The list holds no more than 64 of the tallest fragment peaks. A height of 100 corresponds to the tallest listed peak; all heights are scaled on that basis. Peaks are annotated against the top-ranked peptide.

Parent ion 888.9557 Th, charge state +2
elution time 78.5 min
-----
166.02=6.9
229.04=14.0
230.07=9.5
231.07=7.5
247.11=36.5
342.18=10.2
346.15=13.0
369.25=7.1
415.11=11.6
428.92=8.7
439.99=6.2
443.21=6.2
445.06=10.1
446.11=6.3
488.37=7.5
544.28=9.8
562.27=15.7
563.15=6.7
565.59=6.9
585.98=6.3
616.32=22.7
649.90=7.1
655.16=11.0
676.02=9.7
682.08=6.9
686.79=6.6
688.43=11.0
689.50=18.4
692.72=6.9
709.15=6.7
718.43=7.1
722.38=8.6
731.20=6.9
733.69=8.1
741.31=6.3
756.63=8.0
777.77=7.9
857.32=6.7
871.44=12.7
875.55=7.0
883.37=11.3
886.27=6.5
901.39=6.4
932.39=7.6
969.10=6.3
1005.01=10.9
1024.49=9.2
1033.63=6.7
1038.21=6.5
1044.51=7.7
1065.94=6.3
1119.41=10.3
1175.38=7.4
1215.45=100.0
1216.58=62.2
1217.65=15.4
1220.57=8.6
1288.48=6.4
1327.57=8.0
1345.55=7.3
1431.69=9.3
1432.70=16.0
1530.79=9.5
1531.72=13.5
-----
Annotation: y11 (1215.45); y11 M+1 (1216.58); b2 (247.11); b5 (562.27); b2-H2O (229.04); b3 (346.15); b4-H2O (415.11); y6 (688.43); b5-H2O (544.28); y14 (1530.79); y13 (1431.69); y12-NH3 (1327.57); y8 (932.39); y4 (488.37); a7 (718.43); b5 M+1 (563.15)
What it could be:
1. VM(ox)VSEPSVEDTVSILR, probability 0.90
Modifications: oxidation on M2; Chemical formula: C75H129N19O28S; Mass error: -0.4 ppm; Intensity explained: 44%; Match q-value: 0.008; Order not shown by the fragments: V1-M2, S4-E5, P6-V8, E9-D10, T11-V12, S13-R16

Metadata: Taxon: Filifactor alocis. Sample details: material: cells; medium: fastidious anaerobe agar; time: 3 days; extract: tryptic digest (PreOmics iST). Digestion protease: trypsin. Fragmentation: HCD; instrument: Orbitrap Fusion. Fragment tolerance: 0.5 m/z.